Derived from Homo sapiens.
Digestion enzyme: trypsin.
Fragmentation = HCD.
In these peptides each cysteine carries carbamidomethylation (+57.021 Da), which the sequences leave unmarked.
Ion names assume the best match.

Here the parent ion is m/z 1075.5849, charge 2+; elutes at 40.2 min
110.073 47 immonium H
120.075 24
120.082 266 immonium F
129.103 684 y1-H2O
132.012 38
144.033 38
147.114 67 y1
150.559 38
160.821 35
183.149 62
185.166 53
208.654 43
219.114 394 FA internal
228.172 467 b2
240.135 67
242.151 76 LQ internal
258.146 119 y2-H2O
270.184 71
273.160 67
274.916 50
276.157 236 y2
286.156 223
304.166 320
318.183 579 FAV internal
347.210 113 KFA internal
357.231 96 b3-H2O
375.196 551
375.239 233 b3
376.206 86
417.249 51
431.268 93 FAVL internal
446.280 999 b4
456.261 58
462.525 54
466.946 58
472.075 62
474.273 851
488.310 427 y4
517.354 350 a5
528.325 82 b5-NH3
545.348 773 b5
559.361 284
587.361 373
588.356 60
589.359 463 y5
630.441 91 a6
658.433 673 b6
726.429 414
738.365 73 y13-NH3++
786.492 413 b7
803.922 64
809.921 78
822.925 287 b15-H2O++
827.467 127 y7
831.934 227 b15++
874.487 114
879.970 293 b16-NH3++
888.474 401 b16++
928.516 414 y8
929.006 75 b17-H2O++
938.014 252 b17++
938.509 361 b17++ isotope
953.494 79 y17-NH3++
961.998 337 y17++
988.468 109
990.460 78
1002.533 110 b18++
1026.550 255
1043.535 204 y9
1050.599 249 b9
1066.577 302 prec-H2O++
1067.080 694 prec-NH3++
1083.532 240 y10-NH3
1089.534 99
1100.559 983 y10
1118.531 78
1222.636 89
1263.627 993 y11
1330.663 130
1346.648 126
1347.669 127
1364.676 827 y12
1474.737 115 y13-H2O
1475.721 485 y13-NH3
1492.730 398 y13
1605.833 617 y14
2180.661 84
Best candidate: VKFAVLQTYGDTTHTLVEK
Certainty: 0.99
Mods: none
Theoretical neutral mass: 2149.1419 Da
Precursor mass error: +6.2 ppm